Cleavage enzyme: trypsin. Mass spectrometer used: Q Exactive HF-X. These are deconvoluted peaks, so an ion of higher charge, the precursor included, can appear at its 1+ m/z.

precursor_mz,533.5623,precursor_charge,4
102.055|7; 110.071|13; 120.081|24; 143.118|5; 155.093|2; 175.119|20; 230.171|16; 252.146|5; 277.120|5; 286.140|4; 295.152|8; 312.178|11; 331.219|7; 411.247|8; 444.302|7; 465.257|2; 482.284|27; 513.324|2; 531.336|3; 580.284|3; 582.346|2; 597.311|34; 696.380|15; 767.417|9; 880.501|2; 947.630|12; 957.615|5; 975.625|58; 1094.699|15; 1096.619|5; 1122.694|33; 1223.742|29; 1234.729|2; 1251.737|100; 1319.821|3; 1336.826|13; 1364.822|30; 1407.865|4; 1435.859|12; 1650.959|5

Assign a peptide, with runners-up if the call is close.
(tmt)-TLSSK(tmt)FELAVDAVHR, 99%

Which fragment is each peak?
1251.737,b7
975.625,b5
597.311,y5
1122.694,b6
1364.822,b8
1223.742,a7
482.284,y4
120.081,Imm-F
175.119,y1
230.171,intact tag
1094.699,a6
696.380,y6
110.071,Imm-H
1336.826,a8
1435.859,b9
947.630,a5
312.178,y2
767.417,y7
295.152,y2-NH3
411.247,y3
444.302,b2
331.219,b1
102.055,Imm-E
277.120,internal-FE
957.615,b5-H2O
286.140,internal-AVD
1407.865,a9
531.336,b3
580.284,y5-NH3
513.324,b3-H2O
880.501,y8
465.257,y4-NH3

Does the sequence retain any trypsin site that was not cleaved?
Uncut after K5; total 1.

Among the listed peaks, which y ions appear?
y1, y2, y3, y4, y5, y6, y7 and y8.

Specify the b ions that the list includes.
b1, b2, b3, b5, b6, b7, b8 and b9.